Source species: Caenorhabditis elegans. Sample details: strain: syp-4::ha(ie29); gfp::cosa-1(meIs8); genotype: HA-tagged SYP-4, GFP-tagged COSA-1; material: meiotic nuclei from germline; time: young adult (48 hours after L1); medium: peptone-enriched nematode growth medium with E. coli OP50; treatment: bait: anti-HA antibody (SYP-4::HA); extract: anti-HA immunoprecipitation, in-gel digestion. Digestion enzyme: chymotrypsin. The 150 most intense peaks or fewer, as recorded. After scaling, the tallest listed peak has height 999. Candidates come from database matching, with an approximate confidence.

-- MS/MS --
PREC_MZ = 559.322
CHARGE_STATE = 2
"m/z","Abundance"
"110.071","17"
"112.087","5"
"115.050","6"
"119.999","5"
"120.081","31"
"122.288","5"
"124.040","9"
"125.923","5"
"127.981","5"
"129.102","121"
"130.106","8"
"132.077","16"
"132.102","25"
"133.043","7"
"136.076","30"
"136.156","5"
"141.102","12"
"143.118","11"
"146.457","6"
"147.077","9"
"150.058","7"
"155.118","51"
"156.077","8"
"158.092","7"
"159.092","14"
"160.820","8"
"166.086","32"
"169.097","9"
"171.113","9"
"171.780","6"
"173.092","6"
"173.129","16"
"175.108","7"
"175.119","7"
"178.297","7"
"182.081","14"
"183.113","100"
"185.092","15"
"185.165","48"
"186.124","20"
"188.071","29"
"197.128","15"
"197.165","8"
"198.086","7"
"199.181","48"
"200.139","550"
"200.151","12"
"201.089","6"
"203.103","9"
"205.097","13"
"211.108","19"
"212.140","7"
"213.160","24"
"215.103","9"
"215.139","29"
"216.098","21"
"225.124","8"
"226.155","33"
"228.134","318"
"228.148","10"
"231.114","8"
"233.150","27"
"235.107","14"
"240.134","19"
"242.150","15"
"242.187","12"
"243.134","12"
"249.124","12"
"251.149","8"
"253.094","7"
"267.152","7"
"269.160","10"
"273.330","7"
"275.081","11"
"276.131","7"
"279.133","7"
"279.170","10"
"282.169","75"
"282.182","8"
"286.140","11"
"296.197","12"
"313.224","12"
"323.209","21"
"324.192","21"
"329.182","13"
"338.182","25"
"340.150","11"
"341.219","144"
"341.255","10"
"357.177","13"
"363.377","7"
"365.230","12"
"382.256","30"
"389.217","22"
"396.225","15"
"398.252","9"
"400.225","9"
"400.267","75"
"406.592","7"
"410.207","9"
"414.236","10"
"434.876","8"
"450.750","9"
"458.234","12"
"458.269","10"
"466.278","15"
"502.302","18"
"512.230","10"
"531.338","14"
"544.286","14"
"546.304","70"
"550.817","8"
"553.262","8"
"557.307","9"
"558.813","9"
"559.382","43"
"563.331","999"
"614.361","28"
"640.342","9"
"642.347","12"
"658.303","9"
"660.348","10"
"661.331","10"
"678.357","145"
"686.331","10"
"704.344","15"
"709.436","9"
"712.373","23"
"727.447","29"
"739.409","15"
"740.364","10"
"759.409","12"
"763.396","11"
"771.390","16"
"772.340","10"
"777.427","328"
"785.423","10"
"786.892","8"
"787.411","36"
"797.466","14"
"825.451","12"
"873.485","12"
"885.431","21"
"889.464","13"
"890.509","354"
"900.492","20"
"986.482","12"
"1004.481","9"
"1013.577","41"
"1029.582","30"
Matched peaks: 182.081 (y1 +Y) | 338.182 (y2 +R) | 466.278 (y3 +K) | 563.331 (y4 +P) | 282.169 (y4²⁺) | 678.357 (y5 +D) | 777.427 (y6 +V) | 389.217 (y6²⁺) | 890.509 (y7 +I) | 502.302 (y8²⁺ +L) | 228.134 (b2 +NL) | 341.219 (b3 +I) | 546.304 (y4-NH3) | 660.348 (y5-H2O) | 661.331 (y5-NH3) | 759.409 (y6-H2O) | 873.485 (y7-NH3) | 211.108 (b2-NH3) | 323.209 (b3-H2O) | 324.192 (b3-NH3) | 200.139 (a2) | 313.224 (a3) | 185.165 (int IV-CO) | 213.160 (int IV) | 215.103 (int VD) | 226.155 (int PK) | 382.256 (int PKR) | 112.087 (immonium R-NH3) | 136.076 (immonium Y)
Possible identities:
- NLIVDPKRY 0.99
Mods: none
Formula: C51H84N14O14
Calculated mass: 1116.6291 Da
Explained intensity: 64%
Cleavages seen: 8 of 8
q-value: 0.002
Taxon: Caenorhabditis elegans